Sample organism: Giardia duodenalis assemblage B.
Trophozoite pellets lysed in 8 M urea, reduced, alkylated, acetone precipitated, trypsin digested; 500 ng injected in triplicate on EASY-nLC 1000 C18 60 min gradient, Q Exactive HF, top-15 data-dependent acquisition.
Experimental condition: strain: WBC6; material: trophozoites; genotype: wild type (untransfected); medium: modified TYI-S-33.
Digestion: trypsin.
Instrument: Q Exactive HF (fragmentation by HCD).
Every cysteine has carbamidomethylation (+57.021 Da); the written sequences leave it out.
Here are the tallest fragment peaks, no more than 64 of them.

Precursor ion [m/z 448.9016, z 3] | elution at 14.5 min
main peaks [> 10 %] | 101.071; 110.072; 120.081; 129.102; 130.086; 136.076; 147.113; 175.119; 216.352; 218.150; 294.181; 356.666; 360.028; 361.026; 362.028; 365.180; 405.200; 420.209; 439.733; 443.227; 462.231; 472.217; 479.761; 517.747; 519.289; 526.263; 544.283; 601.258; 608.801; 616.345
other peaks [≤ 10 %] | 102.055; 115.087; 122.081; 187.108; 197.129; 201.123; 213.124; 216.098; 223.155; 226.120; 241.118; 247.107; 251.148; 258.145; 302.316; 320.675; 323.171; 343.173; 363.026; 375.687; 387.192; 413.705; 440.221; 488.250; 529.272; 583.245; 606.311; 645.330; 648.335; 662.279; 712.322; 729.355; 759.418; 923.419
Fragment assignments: 147.113 y1+ | 294.181 y2+ | 519.289 y4+ | 616.345 y5+ | 479.761 y8++ | 544.283 y9++ | 608.801 y10++ | 258.145 b2+ | 387.192 b3+ | 729.355 b6+ | 365.180 b6++ | 413.705 b7++ | 462.231 b8++ | 526.263 b9++ | 129.102 y1-H2O+ | 130.086 y1-NH3+ | 241.118 b2-NH3+ | 440.221 b4-H2O+ | 712.322 b6-NH3+ | 356.666 b6-NH3++ | 405.200 b7-NH3++ | 517.747 b9-NH3++ | 443.227 precursor-NH3+++ | 226.120 internal PQ | 323.171 internal PPQ | 343.173 internal ARD | 472.217 internal EARD | 101.071 immonium Q | 102.055 immonium E | 120.081 immonium F
Peptide: KEEARDPPQFK [0.99]
PTMs: none | Elemental formula: C59H93N17O19 | Calculated monoisotopic mass: 1343.6834 Da | Bonds covered: 8 of 10 | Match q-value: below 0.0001 | Order not shown by the fragments: A4-D6